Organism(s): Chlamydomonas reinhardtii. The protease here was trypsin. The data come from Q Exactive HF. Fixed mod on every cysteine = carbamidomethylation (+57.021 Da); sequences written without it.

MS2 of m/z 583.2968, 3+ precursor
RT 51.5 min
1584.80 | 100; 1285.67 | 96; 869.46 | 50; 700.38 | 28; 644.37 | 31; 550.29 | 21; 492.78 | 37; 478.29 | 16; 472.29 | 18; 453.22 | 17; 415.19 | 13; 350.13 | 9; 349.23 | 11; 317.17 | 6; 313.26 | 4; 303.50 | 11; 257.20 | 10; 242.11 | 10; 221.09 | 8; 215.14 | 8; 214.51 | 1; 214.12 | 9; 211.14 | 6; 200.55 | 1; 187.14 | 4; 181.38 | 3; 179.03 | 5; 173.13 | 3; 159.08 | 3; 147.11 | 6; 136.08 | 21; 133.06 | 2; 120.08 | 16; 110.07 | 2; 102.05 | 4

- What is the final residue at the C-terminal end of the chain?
  Arginine, R.

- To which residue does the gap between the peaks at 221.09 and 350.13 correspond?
  Observed difference: 129.04. Matching residue: glutamate (E). Residue mass: 129.04.

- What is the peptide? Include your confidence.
  YGELWDLQDRPSLR [very strong]

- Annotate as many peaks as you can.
  E immonium 102.05; Y immonium 136.08; b2 221.09; b3 350.13; y4 472.29; y8++ 492.78; y9++ 550.29; y10 1285.67; y13 1584.80